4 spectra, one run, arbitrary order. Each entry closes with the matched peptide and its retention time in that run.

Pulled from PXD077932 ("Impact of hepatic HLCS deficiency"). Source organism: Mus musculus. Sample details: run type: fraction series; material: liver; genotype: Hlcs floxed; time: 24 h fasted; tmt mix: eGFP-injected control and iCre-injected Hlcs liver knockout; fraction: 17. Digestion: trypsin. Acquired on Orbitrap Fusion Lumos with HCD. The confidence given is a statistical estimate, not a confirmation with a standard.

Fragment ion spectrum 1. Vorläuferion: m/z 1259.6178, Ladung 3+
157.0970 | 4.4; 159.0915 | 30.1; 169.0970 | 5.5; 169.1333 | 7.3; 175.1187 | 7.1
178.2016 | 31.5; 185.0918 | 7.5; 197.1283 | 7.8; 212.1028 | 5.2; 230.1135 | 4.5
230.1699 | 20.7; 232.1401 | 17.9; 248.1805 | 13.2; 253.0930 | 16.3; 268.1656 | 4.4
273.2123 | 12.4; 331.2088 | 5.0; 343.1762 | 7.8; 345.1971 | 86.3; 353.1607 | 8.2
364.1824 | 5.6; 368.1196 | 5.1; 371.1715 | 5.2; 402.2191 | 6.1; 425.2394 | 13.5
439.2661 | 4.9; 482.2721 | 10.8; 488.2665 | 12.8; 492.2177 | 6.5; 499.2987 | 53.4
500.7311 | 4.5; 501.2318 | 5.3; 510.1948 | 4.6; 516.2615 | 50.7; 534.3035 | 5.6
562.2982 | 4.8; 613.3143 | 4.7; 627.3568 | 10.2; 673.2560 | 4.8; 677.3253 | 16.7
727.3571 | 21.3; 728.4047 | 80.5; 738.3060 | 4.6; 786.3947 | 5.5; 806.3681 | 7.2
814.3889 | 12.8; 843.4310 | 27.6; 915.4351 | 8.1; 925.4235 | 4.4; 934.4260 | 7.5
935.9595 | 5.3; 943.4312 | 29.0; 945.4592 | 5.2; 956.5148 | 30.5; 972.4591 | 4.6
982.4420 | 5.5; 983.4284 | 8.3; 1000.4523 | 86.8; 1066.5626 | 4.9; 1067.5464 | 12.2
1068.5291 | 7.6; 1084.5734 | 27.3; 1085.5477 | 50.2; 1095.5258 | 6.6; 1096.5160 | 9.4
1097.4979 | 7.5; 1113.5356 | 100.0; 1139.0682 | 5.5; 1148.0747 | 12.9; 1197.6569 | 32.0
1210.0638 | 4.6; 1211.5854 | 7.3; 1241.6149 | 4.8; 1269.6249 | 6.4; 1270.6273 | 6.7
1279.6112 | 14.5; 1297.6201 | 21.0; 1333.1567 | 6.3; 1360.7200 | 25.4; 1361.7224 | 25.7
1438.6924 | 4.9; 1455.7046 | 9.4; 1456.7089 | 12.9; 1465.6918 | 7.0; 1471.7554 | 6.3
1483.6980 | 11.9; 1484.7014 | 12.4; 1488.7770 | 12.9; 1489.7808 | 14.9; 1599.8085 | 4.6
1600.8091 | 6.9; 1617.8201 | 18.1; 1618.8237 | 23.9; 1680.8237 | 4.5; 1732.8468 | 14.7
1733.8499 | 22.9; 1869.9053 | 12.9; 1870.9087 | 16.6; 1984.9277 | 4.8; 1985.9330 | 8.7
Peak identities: 175.1187: y1 +R | 232.1401: y2 +G | 331.2088: y3 +V | 499.2987: y5 +PA | 627.3568: y6 +Q | 728.4047: y7 +T | 843.4310: y8 +D | 956.5148: y9 +L | 1084.5734: y10 +Q | 1197.6569: y11 +L | 1360.7200: y12 +Y | 1488.7770: y13 +Q | 1617.8201: y14 +E | 1732.8468: y15 +D | 1869.9053: y16 +H | 1984.9277: y17 +D | 345.1971: b1 +(+229.16)-N(+0.98) | 402.2191: b2 +G | 516.2615: b3 +N | 613.3143: b4 +P | 727.3571: b5 +N | 814.3889: b6 +S | 943.4312: b7 +E | 1000.4523: b8 +G | 1113.5356: b9 +L | 1297.6201: b11 +PS | 1483.6980: b12 +W | 482.2721: y5-NH3 | 1066.5626: y10-H2O | 1067.5464: y10-NH3 | 1471.7554: y13-NH3 | 1599.8085: y14-H2O | 1600.8091: y14-NH3 | 1139.0682: y20-NH3++ | 925.4235: b7-H2O | 982.4420: b8-H2O | 983.4284: b8-NH3 | 1095.5258: b9-H2O | 1096.5160: b9-NH3 | 1279.6112: b11-H2O | 1465.6918: b12-H2O | 488.2665: a3 | 786.3947: a6 | 915.4351: a7 | 972.4591: a8 | 1085.5477: a9 | 1269.6249: a11 | 1455.7046: a12 | 157.0970: int VG | 169.0970: int PA | 169.1333: int PV-CO | 185.0918: int PS | 197.1283: int PV | 212.1028: int NP | 230.1135: int TQ | 253.0930: int DH | 268.1656: int GLP | 353.1607: int PSW-H2O | 368.1196: int DHD | 371.1715: int PSW | 425.2394: int PVLD | 510.1948: int HDEQ | 562.2982: int PVLDH | 677.3253: int PVLDHD | 159.0915: immonium W | 230.1699: whole tag | 1270.6273: a11 isotope | 1361.7224: y12 isotope | 1456.7089: a12 isotope | 1484.7014: b12 isotope | 1489.7808: y13 isotope | 1618.8237: y14 isotope | 1733.8499: y15 isotope | 1870.9087: y16 isotope | 1985.9330: y17 isotope
Top candidate: (+229.16)-N(+0.98)GNPNSEGLPSWPVLDHDEQYLQLDTQPAVGR
Confidence: 99%
Recorded at 69.1 min

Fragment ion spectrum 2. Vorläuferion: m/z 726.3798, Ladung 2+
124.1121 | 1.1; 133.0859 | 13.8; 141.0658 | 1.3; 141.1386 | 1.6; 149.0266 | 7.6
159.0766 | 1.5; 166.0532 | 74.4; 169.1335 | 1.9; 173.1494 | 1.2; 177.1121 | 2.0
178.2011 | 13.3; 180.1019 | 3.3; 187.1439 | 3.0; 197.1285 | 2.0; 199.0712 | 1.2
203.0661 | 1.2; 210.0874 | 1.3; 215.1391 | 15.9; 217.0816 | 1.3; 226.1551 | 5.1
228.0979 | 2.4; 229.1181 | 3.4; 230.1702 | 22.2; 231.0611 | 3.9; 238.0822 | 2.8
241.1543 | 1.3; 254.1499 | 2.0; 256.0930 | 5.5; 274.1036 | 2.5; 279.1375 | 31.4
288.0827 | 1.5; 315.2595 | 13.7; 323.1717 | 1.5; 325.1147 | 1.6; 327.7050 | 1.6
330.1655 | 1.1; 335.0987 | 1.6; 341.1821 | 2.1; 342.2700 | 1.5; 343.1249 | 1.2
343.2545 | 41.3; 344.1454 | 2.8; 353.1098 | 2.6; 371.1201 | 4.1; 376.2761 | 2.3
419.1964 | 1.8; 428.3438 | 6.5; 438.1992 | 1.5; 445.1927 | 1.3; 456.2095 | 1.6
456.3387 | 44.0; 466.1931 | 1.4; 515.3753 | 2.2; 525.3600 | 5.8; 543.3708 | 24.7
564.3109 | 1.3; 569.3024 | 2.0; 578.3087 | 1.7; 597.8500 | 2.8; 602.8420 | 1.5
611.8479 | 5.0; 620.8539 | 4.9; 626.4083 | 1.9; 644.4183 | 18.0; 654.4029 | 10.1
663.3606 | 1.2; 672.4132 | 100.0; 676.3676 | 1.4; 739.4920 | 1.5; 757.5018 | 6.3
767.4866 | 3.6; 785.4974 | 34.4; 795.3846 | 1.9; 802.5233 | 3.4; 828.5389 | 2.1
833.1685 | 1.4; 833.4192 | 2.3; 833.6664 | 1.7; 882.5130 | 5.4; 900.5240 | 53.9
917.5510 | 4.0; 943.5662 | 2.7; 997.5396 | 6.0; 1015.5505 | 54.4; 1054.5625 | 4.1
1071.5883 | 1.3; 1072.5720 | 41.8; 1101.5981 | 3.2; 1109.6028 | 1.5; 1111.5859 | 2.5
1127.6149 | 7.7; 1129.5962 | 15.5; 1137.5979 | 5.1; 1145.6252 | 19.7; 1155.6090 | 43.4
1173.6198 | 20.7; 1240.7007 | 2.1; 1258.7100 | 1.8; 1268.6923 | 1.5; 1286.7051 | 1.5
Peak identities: 166.0532: y1 +M(+15.99) | 279.1375: y2 +L | 343.2545: b1 +(+229.16)-L | 456.3387: b2 +I | 543.3708: b3 +S | 672.4132: b4 +E | 785.4974: b5 +L | 900.5240: b6 +D | 1015.5505: b7 +D | 1072.5720: b8 +G | 1173.6198: b9 +T | 1286.7051: b10 +L | 215.1391: y2-CH4SO | 419.1964: y4-H2O | 525.3600: b3-H2O | 654.4029: b4-H2O | 767.4866: b5-H2O | 882.5130: b6-H2O | 997.5396: b7-H2O | 1054.5625: b8-H2O | 1155.6090: b9-H2O | 1268.6923: b10-H2O | 315.2595: a1 | 428.3438: a2 | 515.3753: a3 | 644.4183: a4 | 757.5018: a5 | 1145.6252: a9 | 1258.7100: a10 | 141.0658: int GT-H2O | 159.0766: int GT | 199.0712: int SE-H2O | 203.0661: int DD-CO | 217.0816: int SE | 229.1181: int LD | 231.0611: int DD | 256.0930: int DGT-H2O | 274.1036: int DGT | 288.0827: int DDG | 330.1655: int ISE | 344.1454: int LDD | 445.1927: int SELD | 230.1702: whole tag
Top candidate: (+229.16)-LISELDDGTLM(+15.99)
Confidence: 99%
Recorded at 67.6 min

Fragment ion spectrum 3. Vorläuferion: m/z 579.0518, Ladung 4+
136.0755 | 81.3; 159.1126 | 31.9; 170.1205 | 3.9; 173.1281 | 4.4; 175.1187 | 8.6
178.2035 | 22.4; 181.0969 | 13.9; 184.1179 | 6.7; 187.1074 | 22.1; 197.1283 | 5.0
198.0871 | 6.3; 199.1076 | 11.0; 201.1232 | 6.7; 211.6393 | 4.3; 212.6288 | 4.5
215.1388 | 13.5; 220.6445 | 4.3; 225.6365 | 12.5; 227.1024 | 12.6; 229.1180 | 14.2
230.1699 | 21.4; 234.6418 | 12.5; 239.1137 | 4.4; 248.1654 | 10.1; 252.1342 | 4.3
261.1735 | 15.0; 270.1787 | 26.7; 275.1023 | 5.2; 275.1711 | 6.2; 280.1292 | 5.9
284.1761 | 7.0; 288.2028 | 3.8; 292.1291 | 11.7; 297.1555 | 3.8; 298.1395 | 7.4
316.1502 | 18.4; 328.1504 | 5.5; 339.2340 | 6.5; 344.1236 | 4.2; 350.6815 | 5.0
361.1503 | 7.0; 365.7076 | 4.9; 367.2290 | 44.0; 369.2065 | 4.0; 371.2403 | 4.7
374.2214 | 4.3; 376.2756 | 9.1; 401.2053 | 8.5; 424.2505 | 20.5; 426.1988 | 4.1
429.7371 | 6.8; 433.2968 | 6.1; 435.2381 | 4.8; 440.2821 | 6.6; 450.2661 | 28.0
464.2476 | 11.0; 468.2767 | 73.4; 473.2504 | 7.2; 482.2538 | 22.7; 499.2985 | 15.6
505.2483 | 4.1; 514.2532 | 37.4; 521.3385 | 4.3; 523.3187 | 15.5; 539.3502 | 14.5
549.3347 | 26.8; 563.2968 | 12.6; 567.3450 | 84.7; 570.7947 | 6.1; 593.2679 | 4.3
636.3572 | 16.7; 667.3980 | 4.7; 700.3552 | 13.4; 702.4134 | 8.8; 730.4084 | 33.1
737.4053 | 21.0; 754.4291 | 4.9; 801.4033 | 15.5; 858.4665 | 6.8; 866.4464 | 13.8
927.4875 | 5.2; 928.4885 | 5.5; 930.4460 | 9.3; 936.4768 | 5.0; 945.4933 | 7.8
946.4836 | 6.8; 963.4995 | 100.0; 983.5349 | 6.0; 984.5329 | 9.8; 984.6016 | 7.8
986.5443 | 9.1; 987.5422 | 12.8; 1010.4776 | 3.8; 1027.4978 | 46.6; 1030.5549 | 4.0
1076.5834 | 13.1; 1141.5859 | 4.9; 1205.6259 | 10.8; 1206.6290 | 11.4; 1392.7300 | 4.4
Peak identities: 175.1187: y1 +R | 288.2028: y2 +L | 435.2381: y3 +M(+15.99) | 563.2968: y4 +Q | 700.3552: y5 +H | 350.6815: y5++ | 801.4033: y6 +T | 401.2053: y6++ | 930.4460: y7 +E | 1027.4978: y8 +P | 514.2532: y8++ | 570.7947: y9++ +L | 367.2290: b1 +(+229.16)-H | 184.1179: b1++ | 468.2767: b2 +T | 234.6418: b2++ | 567.3450: b3 +V | 284.1761: b3++ | 730.4084: b4 +Y | 365.7076: b4++ | 858.4665: b5 +Q | 429.7371: b5++ | 945.4933: b6 +S | 473.2504: b6++ | 371.2403: y3-CH4SO | 499.2985: y4-CH4SO | 636.3572: y5-CH4SO | 737.4053: y6-CH4SO | 369.2065: y6-CH4SO++ | 866.4464: y7-CH4SO | 963.4995: y8-CH4SO | 1010.4776: y8-NH3 | 482.2538: y8-CH4SO++ | 505.2483: y8-H2O++ | 1076.5834: y9-CH4SO | 1205.6259: y10-CH4SO | 450.2661: b2-H2O | 225.6365: b2-H2O++ | 549.3347: b3-H2O | 275.1711: b3-H2O++ | 927.4875: b6-H2O | 464.2476: b6-H2O++ | 339.2340: a1 | 440.2821: a2 | 539.3502: a3 | 702.4134: a4 | 159.1126: int SV-CO | 173.1281: int TV-CO | 187.1074: int SV | 199.1076: int PE-CO | 201.1232: int TV | 227.1024: int PE | 229.1180: int VE | 239.1137: int TH | 292.1291: int YQ | 298.1395: int SVE-H2O | 316.1502: int SVE | 328.1504: int PET | 593.2679: int PETHQ | 136.0755: immonium Y | 230.1699: whole tag | 928.4885: b6-H2O isotope | 1206.6290: y10-CH4SO isotope
Top candidate: (+229.16)-HTVYQSVELPETHQM(+15.99)LR
Confidence: 99%
Recorded at 44.2 min

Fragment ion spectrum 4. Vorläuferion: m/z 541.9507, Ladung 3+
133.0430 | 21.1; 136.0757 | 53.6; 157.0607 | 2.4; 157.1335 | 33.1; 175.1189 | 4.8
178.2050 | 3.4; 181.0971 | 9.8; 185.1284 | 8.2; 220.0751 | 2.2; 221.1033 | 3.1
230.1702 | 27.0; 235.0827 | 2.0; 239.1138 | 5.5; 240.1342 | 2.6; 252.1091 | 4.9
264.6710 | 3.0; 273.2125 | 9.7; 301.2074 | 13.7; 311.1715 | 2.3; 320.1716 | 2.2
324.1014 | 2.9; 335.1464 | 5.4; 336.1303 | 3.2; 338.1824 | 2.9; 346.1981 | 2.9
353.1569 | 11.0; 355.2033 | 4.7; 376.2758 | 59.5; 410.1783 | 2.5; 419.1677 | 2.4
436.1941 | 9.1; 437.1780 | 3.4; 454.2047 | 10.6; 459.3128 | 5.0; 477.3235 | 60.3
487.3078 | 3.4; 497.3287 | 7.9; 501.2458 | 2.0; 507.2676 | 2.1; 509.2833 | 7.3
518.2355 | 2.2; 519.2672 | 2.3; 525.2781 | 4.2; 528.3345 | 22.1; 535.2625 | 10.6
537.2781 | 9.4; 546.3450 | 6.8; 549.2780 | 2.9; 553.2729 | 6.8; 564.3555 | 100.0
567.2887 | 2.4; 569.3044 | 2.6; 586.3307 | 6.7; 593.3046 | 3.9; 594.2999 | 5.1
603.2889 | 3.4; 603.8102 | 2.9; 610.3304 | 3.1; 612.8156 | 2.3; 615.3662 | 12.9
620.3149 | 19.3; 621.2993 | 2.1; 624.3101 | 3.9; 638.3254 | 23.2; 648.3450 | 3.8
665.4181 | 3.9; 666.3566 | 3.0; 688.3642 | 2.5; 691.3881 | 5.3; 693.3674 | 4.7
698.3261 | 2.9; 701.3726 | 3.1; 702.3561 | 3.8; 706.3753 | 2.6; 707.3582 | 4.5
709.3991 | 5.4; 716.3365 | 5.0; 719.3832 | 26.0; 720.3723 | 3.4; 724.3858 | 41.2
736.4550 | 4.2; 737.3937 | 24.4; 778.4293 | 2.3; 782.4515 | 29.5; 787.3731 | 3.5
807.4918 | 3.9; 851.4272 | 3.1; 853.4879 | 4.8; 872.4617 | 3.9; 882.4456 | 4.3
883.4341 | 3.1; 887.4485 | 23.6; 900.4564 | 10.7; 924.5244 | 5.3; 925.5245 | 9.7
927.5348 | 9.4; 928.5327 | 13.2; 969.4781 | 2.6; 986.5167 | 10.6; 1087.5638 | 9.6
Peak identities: 376.2758: y1 +K(+229.16) | 477.3235: y2 +T | 564.3555: y3 +S | 724.3858: y4 +C(+57.02) | 887.4485: y5 +Y | 986.5167: y6 +V | 1087.5638: y7 +T | 612.8156: y8++ +H | 185.1284: b2 +AL | 537.2781: b5 +TNH | 638.3254: b6 +T | 737.3937: b7 +V | 900.4564: b8 +Y | 459.3128: y2-H2O | 546.3450: y3-H2O | 706.3753: y4-H2O | 707.3582: y4-NH3 | 603.8102: y8-H2O++ | 519.2672: b5-H2O | 620.3149: b6-H2O | 621.2993: b6-NH3 | 719.3832: b7-H2O | 882.4456: b8-H2O | 883.4341: b8-NH3 | 157.1335: a2 | 509.2833: a5 | 610.3304: a6 | 709.3991: a7 | 872.4617: a8 | 221.1033: int HT-H2O | 239.1138: int HT | 252.1091: int NH | 320.1716: int HTV-H2O | 324.1014: int YC(+57.02) | 335.1464: int TNH-H2O | 338.1824: int HTV | 353.1569: int TNH | 454.2047: int TNHT | 501.2458: int HTVY | 133.0430: immonium C(cam) | 136.0757: immonium Y | 230.1702: whole tag
Top candidate: ALTNHTVYC(+57.02)STK(+229.16)
Confidence: 99%
Recorded at 27.7 min